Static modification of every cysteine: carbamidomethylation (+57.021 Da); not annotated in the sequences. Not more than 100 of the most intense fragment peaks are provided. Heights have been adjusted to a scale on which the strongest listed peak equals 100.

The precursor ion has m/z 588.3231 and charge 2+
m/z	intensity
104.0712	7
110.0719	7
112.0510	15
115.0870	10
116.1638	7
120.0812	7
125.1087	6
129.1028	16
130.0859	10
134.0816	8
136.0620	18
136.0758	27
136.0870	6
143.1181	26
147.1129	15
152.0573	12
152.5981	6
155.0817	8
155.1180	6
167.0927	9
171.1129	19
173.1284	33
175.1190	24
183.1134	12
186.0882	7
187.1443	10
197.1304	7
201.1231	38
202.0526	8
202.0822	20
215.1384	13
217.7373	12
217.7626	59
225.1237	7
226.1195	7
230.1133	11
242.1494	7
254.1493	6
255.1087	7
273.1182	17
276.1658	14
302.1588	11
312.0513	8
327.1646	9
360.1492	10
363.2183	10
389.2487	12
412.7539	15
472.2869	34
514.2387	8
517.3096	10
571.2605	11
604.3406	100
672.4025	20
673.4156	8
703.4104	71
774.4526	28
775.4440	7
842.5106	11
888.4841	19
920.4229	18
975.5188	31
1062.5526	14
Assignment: LSSNAVSQITR, probability 99%
Chemical formula: C48H86N16O18
Theoretical neutral mass: 1174.6306 Da
Species: Homo sapiens
Order not fixed by the main ion series: none
Identified fragments:
173.1284  a2
175.1190  y1
183.1134  b2-H2O
201.1231  b2
255.1087  SNA-H2O internal
273.1182  SNA internal
276.1658  y2
360.1492  SSNA internal
389.2487  y3
517.3096  y4
604.3406  y5
703.4104  y6
774.4526  y7
888.4841  y8
975.5188  y9
1062.5526  y10

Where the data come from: Sample origin: Homo sapiens. The study maps RNA-binding proteins (the RBPome) of primary T helper cells by UV crosslinking followed by oligo-dT RNA interactome capture and orthogonal organic phase separation. This human RNA interactome capture subset compares UV-crosslinked with non-crosslinked CD4+ T cell blasts cultured under TH0 conditions from separate donors, plus one induced regulatory T cell sample. Recorded for this sample: material: induced regulatory CD4+ T cells; treatment: UV crosslinking; extract: oligo-dT RNA interactome capture eluate, RNase treated. The protease used was trypsin. Fragmentation by HCD; spectra measured on Q Exactive HF.